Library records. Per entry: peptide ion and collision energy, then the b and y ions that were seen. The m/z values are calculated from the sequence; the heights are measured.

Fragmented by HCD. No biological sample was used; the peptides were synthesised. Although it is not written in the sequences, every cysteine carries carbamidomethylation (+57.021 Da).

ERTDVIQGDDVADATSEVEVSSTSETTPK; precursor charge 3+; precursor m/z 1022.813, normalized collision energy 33
147.1128 : 29 <y1>, 244.1656 : 50 <y2>, 345.2133 : 17 <y3>,
446.2609 : 23 <y4>, 502.2256 : 30 <b4>, 601.2940 : 37 <b5>,
650.3124 : 15 <b12++>, 662.3356 : 25 <y6>, 707.8259 : 22 <b13++>,
714.3781 : 73 <b6>, 842.4366 : 54 <b7>, 850.4153 : 44 <y8>,
937.4473 : 100 <y9>, 1014.4850 : 20 <b9>, 1015.9611 : 12 <b19++>,
1036.5157 : 60 <y10>, 1129.5120 : 67 <b10>, 1165.5583 : 84 <y11>,
1228.5804 : 33 <b11>, 1264.6267 : 46 <y12>, 1299.6176 : 45 <b12>,
1414.6445 : 44 <b13>, 1480.7013 : 20 <y14>, 1485.6816 : 26 <b14>

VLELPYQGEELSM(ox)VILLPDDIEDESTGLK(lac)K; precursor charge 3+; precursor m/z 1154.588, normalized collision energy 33
147.1128 : 6 <y1>, 213.1598 : 47 <b2>, 342.2024 : 66 <b3>,
347.2289 : 23 <y2>, 455.2864 : 34 <b4>, 460.3130 : 5 <y3>,
517.3344 : 19 <y4>, 552.3392 : 3 <b5>, 618.3821 : 12 <y5>,
705.4141 : 24 <y6>, 715.4025 : 5 <b6>, 759.8621 : 17 <y13++>,
816.4042 : 3 <y14++>, 834.4567 : 19 <y7>, 843.4611 : 16 <b7>,
900.4825 : 4 <b8>, 949.4836 : 16 <y8>, 1029.5251 : 9 <b9>,
1078.5262 : 21 <y9>, 1158.5677 : 21 <b10>, 1191.6104 : 10 <y10>,
1271.6519 : 18 <b11>, 1306.6372 : 13 <y11>, 1358.6838 : 8 <b12>,
1421.6642 : 8 <y12>, 1505.7192 : 8 <b13>, 1518.7169 : 100 <y13>,
1604.7876 : 6 <b14>, 1631.8010 : 15 <y14>, 1744.8851 : 6 <y15>

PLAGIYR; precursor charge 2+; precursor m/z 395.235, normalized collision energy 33
175.1190 : 57 <y1>, 211.1441 : 14 <b2>, 338.1823 : 14 <y2>,
339.2027 : 5 <b4>, 451.2664 : 35 <y3>, 579.3250 : 95 <y5>,
692.4090 : 100 <y6>

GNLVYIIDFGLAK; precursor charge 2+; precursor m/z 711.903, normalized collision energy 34
147.1128 : 78 <y1>, 172.0717 : 83 <b2>, 218.1499 : 20 <y2>,
285.1557 : 100 <b3>, 384.2242 : 13 <b4>, 388.2554 : 21 <y4>,
535.3239 : 34 <y5>, 650.3508 : 26 <y6>, 763.4349 : 27 <y7>,
876.5189 : 30 <y8>, 1039.5823 : 65 <y9>, 1138.6506 : 9 <y10>

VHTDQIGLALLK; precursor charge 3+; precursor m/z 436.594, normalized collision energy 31
119.0709 : 1 <b2++>, 147.1128 : 100 <y1>, 187.1441 : 3 <y3++>,
237.1346 : 18 <b2>, 260.1969 : 65 <y2>, 279.2047 : 1 <y5++>,
291.1375 : 4 <b5++>, 307.7154 : 1 <y6++>, 338.1823 : 8 <b3>,
347.6796 : 1 <b6++>, 373.2809 : 72 <y3>, 376.1903 : 7 <b7++>,
432.7323 : 1 <b8++>, 444.3181 : 16 <y4>, 453.2092 : 6 <b4>,
468.2509 : 3 <b9++>, 485.8002 : 1 <y9++>, 557.4021 : 9 <y5>,
581.2678 : 42 <b5>, 614.4236 : 45 <y6>, 694.3519 : 2 <b6>,
727.5076 : 4 <y7>, 751.3734 : 6 <b7>, 864.4574 : 1 <b8>,
935.4945 : 1 <b9>, 1048.5786 : 1 <b10>

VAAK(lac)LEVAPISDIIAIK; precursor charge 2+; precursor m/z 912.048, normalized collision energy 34
147.1128 : 18 <y1>, 171.1128 : 50 <b2>, 242.1499 : 18 <b3>,
260.1969 : 15 <y2>, 331.2340 : 23 <y3>, 442.2660 : 44 <b4>,
444.3181 : 28 <y4>, 555.3501 : 21 <b5>, 557.4021 : 23 <y5>,
672.4291 : 10 <y6>, 684.3926 : 27 <b6>, 759.4611 : 13 <y7>,
782.4532 : 6 <b15++>, 783.4611 : 7 <b7>, 854.4982 : 6 <b8>,
969.5979 : 100 <y9>, 1040.6350 : 66 <y10>, 1139.7035 : 44 <y11>,
1268.7460 : 48 <y12>, 1381.8301 : 40 <y13>

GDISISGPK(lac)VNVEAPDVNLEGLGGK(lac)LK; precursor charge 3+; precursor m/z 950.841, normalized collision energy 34
147.1128 : 35 <y1>, 260.1969 : 34 <y2>, 286.1397 : 22 <b3>,
373.1718 : 31 <b4>, 486.2558 : 22 <b5>, 517.3344 : 22 <y4>,
574.3559 : 65 <y5>, 687.4399 : 22 <y6>, 744.4614 : 100 <y7>,
873.5040 : 83 <y8>, 927.4782 : 16 <b9>, 986.5881 : 24 <y9>,
1100.6310 : 57 <y10>, 1411.7792 : 65 <y13>, 1482.8163 : 16 <y14>

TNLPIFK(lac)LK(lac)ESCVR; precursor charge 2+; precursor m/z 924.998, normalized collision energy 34
175.1190 : 21 <y1>, 216.0979 : 100 <b2>, 274.1874 : 6 <y2>,
329.1819 : 14 <b3>, 426.2347 : 7 <b4>, 539.3188 : 2 <b5>,
686.3872 : 1 <b6>, 837.9422 : 1 <b13++>, 886.5033 : 3 <b7>,
1163.6089 : 1 <y8>, 1310.6772 : 3 <y9>, 1520.8141 : 1 <y11>

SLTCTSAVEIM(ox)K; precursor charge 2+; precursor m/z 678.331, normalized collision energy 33
147.1128 : 40 <y1>, 201.1234 : 100 <b2>, 294.1482 : 57 <y2>,
302.1711 : 32 <b3>, 407.2323 : 38 <y3>, 527.7490 : 2 <y9++>,
536.2748 : 55 <y4>, 635.3433 : 55 <y5>, 706.3804 : 29 <y6>,
793.4124 : 71 <y7>, 894.4601 : 92 <y8>